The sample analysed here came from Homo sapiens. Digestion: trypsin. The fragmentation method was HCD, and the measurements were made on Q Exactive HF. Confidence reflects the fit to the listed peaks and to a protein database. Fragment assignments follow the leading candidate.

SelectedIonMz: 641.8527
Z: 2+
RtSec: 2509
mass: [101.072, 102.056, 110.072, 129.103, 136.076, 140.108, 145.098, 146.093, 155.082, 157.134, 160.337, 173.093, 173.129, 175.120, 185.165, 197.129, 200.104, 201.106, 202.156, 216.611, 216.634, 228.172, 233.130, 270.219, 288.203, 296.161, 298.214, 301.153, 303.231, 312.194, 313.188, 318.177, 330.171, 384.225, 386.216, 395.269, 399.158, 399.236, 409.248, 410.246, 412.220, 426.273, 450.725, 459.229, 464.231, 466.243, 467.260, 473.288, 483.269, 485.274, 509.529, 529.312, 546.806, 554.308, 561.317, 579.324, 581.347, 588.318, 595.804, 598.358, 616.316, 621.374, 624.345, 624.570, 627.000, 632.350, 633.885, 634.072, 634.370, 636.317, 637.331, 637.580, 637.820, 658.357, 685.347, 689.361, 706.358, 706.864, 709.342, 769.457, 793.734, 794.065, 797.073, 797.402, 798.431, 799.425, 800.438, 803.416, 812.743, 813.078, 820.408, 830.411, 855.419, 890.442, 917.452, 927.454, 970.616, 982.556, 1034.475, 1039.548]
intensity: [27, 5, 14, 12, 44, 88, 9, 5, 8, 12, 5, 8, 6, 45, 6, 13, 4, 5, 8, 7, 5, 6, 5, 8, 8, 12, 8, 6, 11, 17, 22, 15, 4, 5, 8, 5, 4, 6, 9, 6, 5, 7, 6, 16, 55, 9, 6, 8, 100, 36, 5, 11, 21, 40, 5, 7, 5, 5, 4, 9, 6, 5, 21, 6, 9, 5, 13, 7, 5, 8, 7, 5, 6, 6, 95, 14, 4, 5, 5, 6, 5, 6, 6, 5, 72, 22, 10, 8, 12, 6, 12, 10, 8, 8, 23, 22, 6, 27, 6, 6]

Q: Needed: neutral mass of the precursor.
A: The m/z less the proton mass (1.00728), all multiplied by 2, is 1281.691 Da.

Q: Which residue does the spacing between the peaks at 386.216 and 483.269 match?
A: The spacing comes out at 97.053. That corresponds to proline (P), residue mass 97.053.

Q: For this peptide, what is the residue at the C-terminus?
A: Arginine, i.e. R.

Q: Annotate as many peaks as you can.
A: y1 (175.12), y4 (386.22), y5 (483.27), y6 (554.31), y7 (685.35), y8 (798.43), y9 (982.56), b2 (173.09), b3 (301.15), b4 (485.27), b5 (598.36), b7 (800.44), y5-17 (466.24), b2-18 (155.08), b4-18 (467.26), a2 (145.10), int(AQK(+56.03)) (384.23), int(QK(+56.03)I) (426.27), immonium Q (101.07)

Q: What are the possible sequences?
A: TAQK(+56.03)IMAPPGGR
ID confidence: probable